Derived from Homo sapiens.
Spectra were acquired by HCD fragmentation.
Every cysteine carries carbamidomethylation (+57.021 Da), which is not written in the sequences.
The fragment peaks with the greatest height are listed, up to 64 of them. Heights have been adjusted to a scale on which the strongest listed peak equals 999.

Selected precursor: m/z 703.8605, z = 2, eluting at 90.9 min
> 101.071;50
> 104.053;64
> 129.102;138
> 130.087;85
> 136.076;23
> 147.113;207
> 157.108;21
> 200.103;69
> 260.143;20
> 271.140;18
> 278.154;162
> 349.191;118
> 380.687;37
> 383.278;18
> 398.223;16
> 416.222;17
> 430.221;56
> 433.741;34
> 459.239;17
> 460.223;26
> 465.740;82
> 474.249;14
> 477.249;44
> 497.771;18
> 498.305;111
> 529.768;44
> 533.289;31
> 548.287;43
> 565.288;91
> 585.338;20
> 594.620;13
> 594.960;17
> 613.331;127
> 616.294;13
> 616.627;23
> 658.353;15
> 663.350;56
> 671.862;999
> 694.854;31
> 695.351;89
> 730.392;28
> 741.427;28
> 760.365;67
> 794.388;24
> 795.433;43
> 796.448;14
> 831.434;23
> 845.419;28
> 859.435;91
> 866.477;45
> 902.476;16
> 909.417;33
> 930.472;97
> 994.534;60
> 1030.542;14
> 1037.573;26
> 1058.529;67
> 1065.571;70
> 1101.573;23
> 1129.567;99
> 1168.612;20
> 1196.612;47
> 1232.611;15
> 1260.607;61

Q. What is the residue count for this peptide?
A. Peptide length = 12 residues.

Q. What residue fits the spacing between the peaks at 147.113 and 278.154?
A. The step is 131.041; methionine (M) has residue mass 131.040 and matches it.

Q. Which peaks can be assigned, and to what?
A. y(1) +K = 147.113, y(2) +M = 278.154, y(3) +A = 349.191, y(4) +Q = 477.249, y(5) +A = 548.287, y(7) +M(ox)V = 794.388, y(8) +D = 909.417, b(3) +RLI = 383.278, b(4) +D = 498.305, b(5) +D = 613.331, b(6) +M(ox) = 760.365, b(6)^2 = 380.687, b(7) +V = 859.435, b(7)^2 = 430.221, b(8) +A = 930.472, b(8)^2 = 465.740, b(9) +Q = 1058.529, b(9)^2 = 529.768, b(10) +A = 1129.567, b(10)^2 = 565.288, b(11) +M = 1260.607, y(1)-H2O = 129.102, y(1)-NH3 = 130.087, y(2)-H2O = 260.143, y(4)-H2O = 459.239, y(4)-NH3 = 460.223, y(7)-CH4SO = 730.392, y(8)-CH4SO = 845.419, y(11)-H2O = 1232.611, b(7)-CH4SO = 795.433, b(8)-CH4SO = 866.477, b(9)-CH4SO = 994.534, b(10)-CH4SO = 1065.571, b(11)-CH4SO = 1196.612, a(5) = 585.338, a(8) = 902.476, a(9) = 1030.542, a(10) = 1101.573, prec-CH4SO^2 = 671.862, prec-H2O^2 = 694.854, prec-NH3^2 = 695.351, internal-AQ = 200.103, internal-AQA = 271.140, immonium Q = 101.071, immonium M = 104.053

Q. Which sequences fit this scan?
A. RLIDDM(ox)VAQAMK
Confidence: near certain, 99%

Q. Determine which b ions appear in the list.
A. b3, b4, b5, b6, b7, b8, b9, b10 and b11.